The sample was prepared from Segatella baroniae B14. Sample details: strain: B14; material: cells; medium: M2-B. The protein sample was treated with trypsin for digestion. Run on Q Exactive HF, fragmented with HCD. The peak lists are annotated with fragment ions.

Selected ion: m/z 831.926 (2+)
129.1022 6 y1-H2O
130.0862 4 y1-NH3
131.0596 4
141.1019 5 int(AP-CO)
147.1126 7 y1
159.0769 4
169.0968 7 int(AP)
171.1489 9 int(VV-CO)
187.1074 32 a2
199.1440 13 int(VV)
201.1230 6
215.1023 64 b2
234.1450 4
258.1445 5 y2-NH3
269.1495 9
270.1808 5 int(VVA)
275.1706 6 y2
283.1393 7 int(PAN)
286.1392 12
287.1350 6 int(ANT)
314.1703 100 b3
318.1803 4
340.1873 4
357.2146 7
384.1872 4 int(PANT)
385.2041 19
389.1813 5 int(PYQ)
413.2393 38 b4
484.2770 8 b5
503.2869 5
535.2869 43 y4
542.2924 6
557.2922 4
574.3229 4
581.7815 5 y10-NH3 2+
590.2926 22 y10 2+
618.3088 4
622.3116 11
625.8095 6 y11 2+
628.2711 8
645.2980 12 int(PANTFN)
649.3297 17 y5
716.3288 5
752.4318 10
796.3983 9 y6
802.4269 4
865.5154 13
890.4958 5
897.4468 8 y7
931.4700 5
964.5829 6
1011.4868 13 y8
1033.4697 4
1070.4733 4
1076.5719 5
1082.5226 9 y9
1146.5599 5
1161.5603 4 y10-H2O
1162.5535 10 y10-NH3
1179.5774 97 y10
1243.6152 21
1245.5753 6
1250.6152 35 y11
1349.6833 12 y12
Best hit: DVVVAPANTFNPYQK - 99%
PTMs: none
Molecular formula: C76H115N19O23
Share of listed intensity explained: 75%
Backbone bonds with an ion: 12 of 14
Order not shown by the fragments: D1-V2, P12-Y13